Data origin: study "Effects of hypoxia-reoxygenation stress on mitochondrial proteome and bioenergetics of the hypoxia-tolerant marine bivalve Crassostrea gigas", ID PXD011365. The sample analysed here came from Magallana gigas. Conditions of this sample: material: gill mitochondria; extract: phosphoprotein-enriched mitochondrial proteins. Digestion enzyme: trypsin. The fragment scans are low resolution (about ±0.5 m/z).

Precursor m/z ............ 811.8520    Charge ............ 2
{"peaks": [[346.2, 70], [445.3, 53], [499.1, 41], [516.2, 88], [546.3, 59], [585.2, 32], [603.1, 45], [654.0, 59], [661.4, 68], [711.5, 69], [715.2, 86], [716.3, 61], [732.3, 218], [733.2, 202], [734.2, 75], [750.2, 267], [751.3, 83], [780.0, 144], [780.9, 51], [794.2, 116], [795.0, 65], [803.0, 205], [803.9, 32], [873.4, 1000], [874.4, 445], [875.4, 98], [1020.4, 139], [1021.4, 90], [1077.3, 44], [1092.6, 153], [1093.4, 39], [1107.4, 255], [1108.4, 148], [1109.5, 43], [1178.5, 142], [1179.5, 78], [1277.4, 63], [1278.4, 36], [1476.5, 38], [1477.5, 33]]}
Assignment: NSDQASM(ox)PDDTVAQK
Reliability: 99%
Chemical formula: C63H103N19O29S | Calculated monoisotopic mass: 1621.6890 Da | Precursor mass error: +0.3 ppm | Intensity explained: 75% | Cleavages seen: 10 of 14 | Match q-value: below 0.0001 | Species: Magallana gigas | Precursor neutral mass: 1621.689 Da | Residues the ladder does not order: N1-S2, Q4-A5, P8-D9, A13-Q14
Ions assigned: 346.2 [y3]; 445.3 [y4]; 499.1 [b5-NH3]; 516.2 [b5]; 546.3 [y5]; 585.2 [b6-H2O]; 603.1 [b6]; 654.0 [y12²⁺]; 661.4 [y6]; 711.5 [y13²⁺]; 732.3 [b7-H2O]; 750.2 [b7]; 751.3 [b7 iso1]; 803.0 [p-H2O²⁺]; 873.4 [y8]; 874.4 [y8 iso1]; 1020.4 [y9]; 1021.4 [y9 iso1]; 1077.3 [b10]; 1107.4 [y10]; 1108.4 [y10 iso1]; 1178.5 [y11 or b11]; 1277.4 [b12]; 1278.4 [b12 iso1]; 1476.5 [b14]; 1477.5 [b14 iso1]